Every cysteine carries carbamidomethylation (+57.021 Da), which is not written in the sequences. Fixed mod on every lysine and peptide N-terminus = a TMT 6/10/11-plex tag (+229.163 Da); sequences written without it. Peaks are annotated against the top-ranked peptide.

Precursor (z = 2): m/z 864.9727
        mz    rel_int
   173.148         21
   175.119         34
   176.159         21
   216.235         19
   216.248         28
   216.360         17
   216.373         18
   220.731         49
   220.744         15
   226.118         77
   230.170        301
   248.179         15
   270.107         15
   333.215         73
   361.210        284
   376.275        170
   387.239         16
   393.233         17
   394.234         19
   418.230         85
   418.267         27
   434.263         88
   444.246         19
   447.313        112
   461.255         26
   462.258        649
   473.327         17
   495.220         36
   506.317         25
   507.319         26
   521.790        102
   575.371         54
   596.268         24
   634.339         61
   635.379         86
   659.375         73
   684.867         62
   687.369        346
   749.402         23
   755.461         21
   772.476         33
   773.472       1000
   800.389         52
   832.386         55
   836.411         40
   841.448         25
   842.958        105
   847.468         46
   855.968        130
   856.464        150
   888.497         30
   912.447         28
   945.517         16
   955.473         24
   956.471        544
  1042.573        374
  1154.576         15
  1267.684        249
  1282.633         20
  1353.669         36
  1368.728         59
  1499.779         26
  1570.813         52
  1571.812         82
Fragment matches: 376.275 = y1, 447.313 = y2, 575.371 = y3, 773.472 = y5, 888.497 = y6, 945.517 = y7, 1042.573 = y8, 521.790 = y8(2+), 1267.684 = y10, 1368.728 = y11, 684.867 = y11(2+), 361.210 = b1, 462.258 = b2, 687.369 = b4, 841.448 = b6, 956.471 = b7, 1154.576 = b9, 1282.633 = b10, 1353.669 = b11, 755.461 = y5-18, 444.246 = b2-18, 333.215 = a1, 434.263 = a2, 659.375 = a4, 855.968 = precursor-18(2+), 856.464 = precursor-17(2+), 226.118 = int. PQ, 270.107 = int. PGD, 495.220 = int. PQPGD, 596.268 = int. PGDPTQ, 230.170 = tag ion
Shortlist:
* MTPQPGDPTQAK [99%]
Modifications: only the fixed ones; Precursor mass error: +1.5 ppm; Backbone bonds with an ion: 9 of 11; Protein match: Membrane protein insertase YidC (yidC, A0A6P1ZLU5); Residues: 496-507

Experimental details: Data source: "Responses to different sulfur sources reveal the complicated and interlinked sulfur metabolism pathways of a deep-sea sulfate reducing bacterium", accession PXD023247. The sample was sourced from Oceanidesulfovibrio marinus. Sample conditions: run type: fraction series; strain: CS1; material: cells. Protease: trypsin. Fragmentation: HCD; instrument: Q Exactive Plus.